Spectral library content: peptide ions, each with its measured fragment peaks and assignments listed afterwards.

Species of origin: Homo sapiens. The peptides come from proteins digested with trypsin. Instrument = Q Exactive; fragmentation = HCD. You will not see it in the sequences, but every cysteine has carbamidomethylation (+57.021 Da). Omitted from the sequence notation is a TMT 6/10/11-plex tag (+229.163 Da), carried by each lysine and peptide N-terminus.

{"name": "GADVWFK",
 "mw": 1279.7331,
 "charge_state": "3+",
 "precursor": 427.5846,
 "mz_values": [120.081, 132.081, 142.065, 159.092, 160.076, 169.076, 170.060, 187.087, 230.170, 248.180, 287.191, 289.133, 330.234, 346.702, 358.229, 359.249, 376.276, 401.271, 472.252, 473.256, 522.342, 523.344, 544.329, 572.324, 629.346, 709.422, 730.408, 758.401, 900.985],
 "intensity_values": [16, 8, 2, 56, 2, 3, 8, 7, 9, 1, 3, 2, 2, 2, 7, 1, 33, 6, 4, 100, 2, 35, 5, 21, 1, 2, 2, 2, 1],
 "assignment": ["imm. F", "", "", "imm. W", "", "", "", "", "tag ion", "", "b1", "", "a2", "y3-NH3^2", "b2", "y1-NH3", "y1", "", "", "b3", "", "y2", "a4", "b4", "", "y3", "a5", "b5", ""]}
P(correct): 99%

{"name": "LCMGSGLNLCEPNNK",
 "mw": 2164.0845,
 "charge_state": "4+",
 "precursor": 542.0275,
 "mz_values": [120.081, 133.043, 136.076, 143.118, 171.113, 175.119, 183.113, 199.071, 200.139, 209.092, 212.103, 228.134, 230.170, 248.181, 252.145, 262.085, 274.121, 285.156, 290.080, 297.155, 313.244, 315.259, 330.270, 334.184, 342.698, 343.254, 351.210, 360.280, 376.275, 380.688, 388.164, 395.201, 409.199, 412.276, 431.256, 473.292, 475.289, 490.318, 503.285, 515.302, 522.763, 586.339, 587.336, 604.361, 606.329, 615.321, 634.325, 684.389, 691.347, 701.414, 750.383, 778.378, 795.425, 807.405, 812.443, 813.432, 817.385, 830.456, 835.400, 920.487, 930.479, 948.485, 990.486, 1062.525],
 "intensity_values": [6, 20, 9, 10, 7, 10, 11, 5, 19, 7, 14, 19, 94, 22, 7, 7, 6, 10, 14, 7, 6, 12, 6, 9, 10, 34, 21, 20, 51, 7, 7, 12, 11, 11, 8, 8, 15, 43, 100, 18, 9, 8, 15, 29, 9, 6, 25, 19, 30, 72, 13, 23, 6, 6, 9, 6, 13, 8, 59, 8, 6, 16, 8, 14],
 "assignment": ["", "imm. C(cam)", "", "int(GL-CO)", "int(GL)", "", "", "", "int(LN-CO)", "", "int(PN)", "int(LN)", "tag ion", "", "", "int(CE-CO)", "int(LC)", "int(GLN)", "int(CE)", "", "", "a1", "", "", "y4-NH3^2", "b1", "y4^2", "", "y1", "", "int(NLC)", "", "", "", "", "y2-NH3", "a2", "y2", "b2", "", "", "", "y3-NH3", "y3", "a3", "", "b3", "y4-NH3", "b4", "y4", "a5", "b5", "", "a6", "y5-H2O", "y5-NH3", "b6-H2O", "y5", "b6", "a7", "b7-H2O", "b7", "y6", "b8"]}
P(correct): 99%